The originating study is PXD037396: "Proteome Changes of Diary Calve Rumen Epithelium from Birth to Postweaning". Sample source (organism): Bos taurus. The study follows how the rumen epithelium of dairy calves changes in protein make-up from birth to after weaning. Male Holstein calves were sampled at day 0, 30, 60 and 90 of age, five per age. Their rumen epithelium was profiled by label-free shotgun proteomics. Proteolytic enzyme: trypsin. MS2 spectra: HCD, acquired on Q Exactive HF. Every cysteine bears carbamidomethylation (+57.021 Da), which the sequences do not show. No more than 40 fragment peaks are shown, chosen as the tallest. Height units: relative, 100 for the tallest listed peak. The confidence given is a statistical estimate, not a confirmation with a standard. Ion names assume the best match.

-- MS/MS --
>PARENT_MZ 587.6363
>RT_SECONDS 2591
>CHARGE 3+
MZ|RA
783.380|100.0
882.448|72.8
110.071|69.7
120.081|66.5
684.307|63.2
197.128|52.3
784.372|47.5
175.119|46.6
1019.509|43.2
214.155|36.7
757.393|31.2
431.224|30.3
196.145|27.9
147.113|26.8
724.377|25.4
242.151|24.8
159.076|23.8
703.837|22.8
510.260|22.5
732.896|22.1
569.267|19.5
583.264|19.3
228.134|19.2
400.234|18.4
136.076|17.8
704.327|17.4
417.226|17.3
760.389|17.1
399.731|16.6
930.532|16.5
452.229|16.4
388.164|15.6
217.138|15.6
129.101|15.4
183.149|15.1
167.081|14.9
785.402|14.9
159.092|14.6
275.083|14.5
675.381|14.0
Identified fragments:
175.119 y1 +R
452.229 y3 +YN
583.264 y4 +M
684.307 y5 +T
783.380 y6 +V
882.448 y7 +V
1019.509 y8 +H
510.260 y8^2
703.837 y11^2 +NCL
760.389 y12^2 +L
242.151 b2 +QL
724.377 b6-18
431.224 b7-18^2
214.155 a2
228.134 LN internal
275.083 NC internal
388.164 LNC internal
110.071 H immonium
136.076 Y immonium
Candidate: QLLNCLHVVTMYNR [almost certain]
Mods: only the fixed ones | Molecular formula: C76H125N23O21S2 | Calculated monoisotopic mass: 1759.8862 Da | Precursor error: +0.5 ppm | Intensity explained: 57% | Bonds covered: 9 of 13 | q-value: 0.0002 | From protein: Glycogen phosphorylase, liver form (PYGL, Q0VCM4) | Location: 577-590 | Protein's organism: Bos taurus